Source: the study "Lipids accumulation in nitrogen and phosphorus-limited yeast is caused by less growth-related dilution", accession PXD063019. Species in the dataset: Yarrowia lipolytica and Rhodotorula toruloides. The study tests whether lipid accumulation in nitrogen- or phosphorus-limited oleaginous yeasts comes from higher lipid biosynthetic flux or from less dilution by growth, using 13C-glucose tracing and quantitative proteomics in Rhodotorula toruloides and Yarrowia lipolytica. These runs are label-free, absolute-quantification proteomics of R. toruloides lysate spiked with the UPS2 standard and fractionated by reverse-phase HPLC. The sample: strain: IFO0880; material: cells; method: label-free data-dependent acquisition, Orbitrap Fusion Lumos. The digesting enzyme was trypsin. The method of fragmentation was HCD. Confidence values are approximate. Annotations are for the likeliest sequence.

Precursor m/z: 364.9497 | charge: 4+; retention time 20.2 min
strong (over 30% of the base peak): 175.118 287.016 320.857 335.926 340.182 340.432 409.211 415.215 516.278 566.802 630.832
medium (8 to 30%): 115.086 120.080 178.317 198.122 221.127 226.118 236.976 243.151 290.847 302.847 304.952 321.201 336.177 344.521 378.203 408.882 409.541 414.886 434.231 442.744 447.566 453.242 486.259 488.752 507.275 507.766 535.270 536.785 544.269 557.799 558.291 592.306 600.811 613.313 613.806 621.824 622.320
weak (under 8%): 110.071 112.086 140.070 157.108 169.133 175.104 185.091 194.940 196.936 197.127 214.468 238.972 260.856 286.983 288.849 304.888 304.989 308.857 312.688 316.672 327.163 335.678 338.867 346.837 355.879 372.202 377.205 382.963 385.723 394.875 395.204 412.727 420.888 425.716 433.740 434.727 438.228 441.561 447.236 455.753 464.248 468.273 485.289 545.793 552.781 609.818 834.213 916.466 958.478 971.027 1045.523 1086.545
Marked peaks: 340.182 (y_11++++); 566.802 (y_9++); 175.118 (y_1+); 340.432 (y_11++++ M+1); 409.211 (b_4-NH3+); 516.278 (y_8++); 630.832 (y_10++); 378.203 (y_9+++); 622.320 (y_10-NH3++); 442.744 (y_7++); 558.291 (y_9-NH3++); 120.080 (imm(F)); 434.231 (y_7-NH3++); 507.766 (y_8-NH3++); 453.242 (y_11+++); 621.824 (y_10-H2O++); 344.521 (y_8+++); 557.799 (y_9-H2O++); 321.201 (y_5++); 243.151 (y_4++); 507.275 (y_8-H2O++); 535.270 (b_9++); 169.133 (a_2+); 420.888 (y_10+++); 485.289 (y_4+); 157.108 (y_1-H2O+); 312.688 (y_5-NH3++); 214.468 (y_5+++); 385.723 (y_6++); 468.273 (y_4-NH3+); 112.086 (imm(R-NH3)); 377.205 (y_6-NH3++); 197.127 (b_2+); 433.740 (y_7-H2O++)
Proposed peptide: VPQTFNERPGRR
Probability correct: 0.99
Runners-up: none in contention
Mods: none | Formula: C62H101N23O18 | Calculated monoisotopic mass: 1455.7695 Da | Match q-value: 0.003 | Measured neutral mass: 1455.770 Da | Peptide ends: one end was not made by the enzyme | Order not shown by the fragments: G10-R11